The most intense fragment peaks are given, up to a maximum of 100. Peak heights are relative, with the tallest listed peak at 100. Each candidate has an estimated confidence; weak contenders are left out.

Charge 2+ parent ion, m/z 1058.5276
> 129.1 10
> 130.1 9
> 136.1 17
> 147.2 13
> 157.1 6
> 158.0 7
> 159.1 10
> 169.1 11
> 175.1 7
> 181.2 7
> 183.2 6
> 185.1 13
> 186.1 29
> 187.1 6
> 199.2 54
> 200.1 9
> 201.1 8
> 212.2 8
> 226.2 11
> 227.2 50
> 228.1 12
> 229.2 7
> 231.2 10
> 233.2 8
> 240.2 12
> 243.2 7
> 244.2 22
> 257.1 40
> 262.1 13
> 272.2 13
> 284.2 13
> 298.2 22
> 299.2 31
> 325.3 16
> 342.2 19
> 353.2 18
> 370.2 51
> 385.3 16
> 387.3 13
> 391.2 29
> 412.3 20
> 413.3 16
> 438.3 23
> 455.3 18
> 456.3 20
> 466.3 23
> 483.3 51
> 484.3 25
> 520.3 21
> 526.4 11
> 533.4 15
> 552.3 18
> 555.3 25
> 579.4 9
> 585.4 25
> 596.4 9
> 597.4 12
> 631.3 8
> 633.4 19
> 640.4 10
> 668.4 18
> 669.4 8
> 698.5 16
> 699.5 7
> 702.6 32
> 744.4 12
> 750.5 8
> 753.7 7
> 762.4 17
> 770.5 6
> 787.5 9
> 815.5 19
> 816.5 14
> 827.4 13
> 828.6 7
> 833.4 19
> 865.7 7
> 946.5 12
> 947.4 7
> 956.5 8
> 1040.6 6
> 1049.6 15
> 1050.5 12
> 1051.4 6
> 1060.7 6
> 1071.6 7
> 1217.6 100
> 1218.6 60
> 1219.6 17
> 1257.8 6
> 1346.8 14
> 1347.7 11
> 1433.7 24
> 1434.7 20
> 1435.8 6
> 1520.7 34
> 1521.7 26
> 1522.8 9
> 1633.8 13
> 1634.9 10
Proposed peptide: IIANALSSEPACLAEIEEDK, 0.99
Mods: none
Molecular formula: C90H150N22O34S
Theoretical neutral mass: 2115.0406 Da
Mass error: +0.0 ppm
Intensity explained: 45%
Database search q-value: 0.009
From protein: DNA-dependent protein kinase catalytic subunit (PRKDC, P78527)
Identified fragments: 129.1 -> y1-18 | 147.2 -> y1 | 199.2 -> a2 | 227.2 -> b2 | 244.2 -> y2-18 | 262.1 -> y2 | 298.2 -> b3 | 391.2 -> y3 | 412.3 -> b4 | 455.3 -> a5 | 466.3 -> b5-17 | 483.3 -> b5 | 520.3 -> y4 | 579.4 -> b6-17 | 596.4 -> b6 | 633.4 -> y5 | 744.4 -> y6-18 | 762.4 -> y6 | 770.5 -> b8 | 833.4 -> y7 | 946.5 -> y8 | 947.4 -> y8 13C | 1217.6 -> y11 | 1218.6 -> y11 13C | 1346.8 -> y12 | 1347.7 -> y12 13C | 1433.7 -> y13 | 1434.7 -> y13 13C | 1520.7 -> y14 | 1521.7 -> y14 13C | 1633.8 -> y15 | 1634.9 -> y15 13C

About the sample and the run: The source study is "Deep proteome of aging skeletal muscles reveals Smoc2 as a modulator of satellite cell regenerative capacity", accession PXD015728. The sample originates from Homo sapiens. The protein sample was treated with trypsin for digestion. Spectrometer: Orbitrap Fusion Lumos. Expect fragment mass errors of up to 0.5 m/z.